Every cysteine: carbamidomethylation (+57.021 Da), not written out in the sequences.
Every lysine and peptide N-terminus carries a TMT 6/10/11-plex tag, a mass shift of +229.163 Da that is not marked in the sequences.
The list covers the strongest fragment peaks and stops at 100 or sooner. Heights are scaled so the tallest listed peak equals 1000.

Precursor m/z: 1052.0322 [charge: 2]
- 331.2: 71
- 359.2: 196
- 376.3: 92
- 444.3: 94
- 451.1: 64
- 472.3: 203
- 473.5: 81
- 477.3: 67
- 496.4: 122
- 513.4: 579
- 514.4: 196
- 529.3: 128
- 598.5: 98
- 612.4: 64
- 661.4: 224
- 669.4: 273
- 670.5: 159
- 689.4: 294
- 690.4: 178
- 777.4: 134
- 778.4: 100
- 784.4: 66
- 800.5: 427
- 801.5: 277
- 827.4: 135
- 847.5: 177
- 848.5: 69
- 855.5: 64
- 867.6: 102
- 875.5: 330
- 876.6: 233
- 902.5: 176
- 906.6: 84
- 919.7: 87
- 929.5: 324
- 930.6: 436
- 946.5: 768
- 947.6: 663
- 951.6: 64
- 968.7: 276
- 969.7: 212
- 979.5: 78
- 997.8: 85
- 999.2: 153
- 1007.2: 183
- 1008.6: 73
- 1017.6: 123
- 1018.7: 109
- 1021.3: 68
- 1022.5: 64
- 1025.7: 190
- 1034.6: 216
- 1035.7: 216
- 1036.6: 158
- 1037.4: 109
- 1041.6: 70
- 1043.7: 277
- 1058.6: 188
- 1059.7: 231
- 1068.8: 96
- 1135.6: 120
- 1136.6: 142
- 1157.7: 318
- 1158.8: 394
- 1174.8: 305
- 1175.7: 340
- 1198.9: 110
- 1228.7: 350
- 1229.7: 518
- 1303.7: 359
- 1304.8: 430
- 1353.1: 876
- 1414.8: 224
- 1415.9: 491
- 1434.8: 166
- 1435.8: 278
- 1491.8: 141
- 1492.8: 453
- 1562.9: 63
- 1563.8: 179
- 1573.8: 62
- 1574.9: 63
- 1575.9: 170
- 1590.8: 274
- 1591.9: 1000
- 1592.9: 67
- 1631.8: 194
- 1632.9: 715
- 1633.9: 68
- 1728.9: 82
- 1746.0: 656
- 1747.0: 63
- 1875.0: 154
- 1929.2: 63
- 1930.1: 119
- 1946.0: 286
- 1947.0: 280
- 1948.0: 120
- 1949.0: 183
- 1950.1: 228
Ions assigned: 946.5 b6, 513.4 y5, 800.5 y8, 1303.7 b9, 1228.7 y12, 875.5 b5, 929.5 y9, 1157.7 y11, 1174.8 b8, 689.4 b4, 801.5 y8 iso1, 1590.8 b12, 669.4 y7, 876.6 b5 iso1, 661.4 a4, 1414.8 y13, 472.3 b2, 514.4 y5 iso1, 359.2 b1, 1631.8 y15, 1058.6 y10, 847.5 a5, 1434.8 b10, 1491.8 b11, 529.3 b3, 1017.6 a7, 496.4 y5-NH3, 444.3 a2, 473.5 b2 iso1, 331.2 a1, 1041.6 y10-NH3, 612.4 y6, 1562.9 a12, 1929.2 b16, 1573.8 b12-NH3
Candidate: ELGCWAVEEMGVPVAAR, probability 99%
Modifications: only the fixed ones
Protein match: HAUS augmin-like complex subunit 5 (HAUS5, O94927)
Protein positions: 9-25
Organism: Homo sapiens
Measured neutral mass: 2102.050 Da

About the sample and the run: Species of origin: Homo sapiens. Sample details: run type: fraction series; strain: Jurkat; material: cells; health: T-cell acute lymphoblastic leukemia cell line; time: 4 hours; tmt channels: vehicle (DMSO) x3, ALV1 1 µM, ALV2 1 µM; fraction: 18. The peptides result from digestion with trypsin. The instrument in this experiment was Orbitrap Fusion Lumos; ions were fragmented by CID. Low-resolution MS/MS; allow 0.5 m/z on fragment masses.